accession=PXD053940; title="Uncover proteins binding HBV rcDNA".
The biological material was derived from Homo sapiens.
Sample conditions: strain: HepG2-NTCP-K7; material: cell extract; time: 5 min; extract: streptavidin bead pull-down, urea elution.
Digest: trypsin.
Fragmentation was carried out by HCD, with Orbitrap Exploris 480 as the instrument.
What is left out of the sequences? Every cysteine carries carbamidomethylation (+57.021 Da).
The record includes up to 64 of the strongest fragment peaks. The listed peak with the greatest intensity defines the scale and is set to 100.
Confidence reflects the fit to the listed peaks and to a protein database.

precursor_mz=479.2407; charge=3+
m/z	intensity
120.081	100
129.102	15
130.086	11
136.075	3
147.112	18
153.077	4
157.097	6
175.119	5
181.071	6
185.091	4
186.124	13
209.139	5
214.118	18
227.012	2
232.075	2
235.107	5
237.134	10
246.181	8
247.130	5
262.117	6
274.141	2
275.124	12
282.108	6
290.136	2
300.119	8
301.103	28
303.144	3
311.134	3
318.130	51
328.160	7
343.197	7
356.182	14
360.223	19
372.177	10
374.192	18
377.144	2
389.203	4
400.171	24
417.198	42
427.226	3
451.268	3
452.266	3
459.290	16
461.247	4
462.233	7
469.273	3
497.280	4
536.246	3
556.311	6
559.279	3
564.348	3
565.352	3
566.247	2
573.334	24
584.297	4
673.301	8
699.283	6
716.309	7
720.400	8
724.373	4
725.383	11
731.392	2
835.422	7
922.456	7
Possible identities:
1. [Carbamyl]-HHVPSDFNVNVK	80%
2. anything else	20%
Precursor neutral mass: 1434.700 Da
Fragment assignments: {"y(1)+": 147.112, "y(2)+": 246.181, "y(3)+": 360.223, "y(4)+": 459.290, "y(5)+": 573.334, "y(6)+": 720.400, "y(7)+": 835.422, "y(8)+": 922.456, "b(1)+": 181.071, "b(2)+": 318.130, "b(3)+": 417.198, "b(6)+": 716.309, "y(1)-H2O+": 129.102, "y(1)-NH3+": 130.086, "y(3)-NH3+": 343.197, "y(5)-NH3+": 556.311, "b(2)-H2O+": 300.119, "a(1)+": 153.077, "a(2)+": 290.136, "a(3)+": 389.203, "internal PS-CO": 157.097, "internal PS": 185.091, "internal NV-CO": 186.124, "internal HV-CO": 209.139, "internal NV": 214.118, "internal HV": 237.134, "internal FN": 262.117, "internal NVN": 328.160, "internal DFN": 377.144, "internal NVNV": 427.226, "immonium F": 120.081}